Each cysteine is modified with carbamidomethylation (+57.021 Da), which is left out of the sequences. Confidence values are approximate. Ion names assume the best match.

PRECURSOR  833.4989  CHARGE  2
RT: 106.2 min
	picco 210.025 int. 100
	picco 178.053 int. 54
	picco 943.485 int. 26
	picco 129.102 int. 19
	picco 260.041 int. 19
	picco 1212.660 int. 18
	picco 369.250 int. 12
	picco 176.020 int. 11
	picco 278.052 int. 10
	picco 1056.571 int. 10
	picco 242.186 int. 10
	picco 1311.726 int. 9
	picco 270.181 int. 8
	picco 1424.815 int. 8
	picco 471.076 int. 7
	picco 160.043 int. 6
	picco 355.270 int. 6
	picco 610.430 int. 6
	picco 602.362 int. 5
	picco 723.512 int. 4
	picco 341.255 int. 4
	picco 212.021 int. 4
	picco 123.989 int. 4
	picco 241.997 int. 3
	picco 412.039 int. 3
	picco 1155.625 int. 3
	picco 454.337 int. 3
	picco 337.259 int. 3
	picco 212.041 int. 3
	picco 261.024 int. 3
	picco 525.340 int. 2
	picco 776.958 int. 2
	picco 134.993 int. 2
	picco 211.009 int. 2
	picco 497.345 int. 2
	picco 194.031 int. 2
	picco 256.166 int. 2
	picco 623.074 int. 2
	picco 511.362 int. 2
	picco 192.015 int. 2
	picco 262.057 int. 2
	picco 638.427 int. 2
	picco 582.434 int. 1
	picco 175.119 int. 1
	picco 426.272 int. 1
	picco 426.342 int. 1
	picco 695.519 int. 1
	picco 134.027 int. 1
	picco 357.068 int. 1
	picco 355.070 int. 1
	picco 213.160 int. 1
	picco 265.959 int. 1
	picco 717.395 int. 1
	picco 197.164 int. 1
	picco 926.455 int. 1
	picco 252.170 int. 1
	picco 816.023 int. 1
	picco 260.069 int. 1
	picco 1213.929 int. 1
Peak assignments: 175.119 -> y1, 242.186 -> b2, 256.166 -> internal-VGV, 270.181 -> internal-LVG, 337.259 -> b3-H2O, 341.255 -> internal-KLV, 355.270 -> b3, 369.250 -> internal-LVGV, 426.342 -> a4, 454.337 -> b4, 511.362 -> b5, 582.434 -> a6, 602.362 -> y5, 610.430 -> b6, 695.519 -> a7, 717.395 -> y6, 723.512 -> b7, 776.958 -> y14++, 926.455 -> y8-NH3, 943.485 -> y8, 1056.571 -> y9, 1212.660 -> y11, 1311.726 -> y12, 1424.815 -> y13
Best candidate: IKLVGVIPEDQSVLR (prob. 99%)
Modified residues: none
Elemental formula: C75H132N20O22
Precursor mass error: +0.4 ppm
Explained intensity: 34%
Protein match: Septum site-determining protein MinD (minD, P0AEZ5)
Species: Escherichia coli

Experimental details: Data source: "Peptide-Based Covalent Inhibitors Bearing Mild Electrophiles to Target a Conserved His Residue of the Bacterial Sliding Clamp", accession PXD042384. Species sampled: Escherichia coli. Peptide-based targeted covalent inhibitors carrying mild electrophiles were designed to bind His175 of the Escherichia coli sliding clamp. Pull-down proteomics was used to test whether the chloroacetamide-based inhibitor engages the sliding clamp selectively in bacterial lysate. Pull-down proteins precipitated in methanol/ammonium acetate, reduced with DTT, alkylated with iodoacetamide, trypsin-digested; nanoLC C18 145-min gradient on Q Exactive Plus, positive mode, DDA top 10 HCD. Protein digestion was performed with trypsin.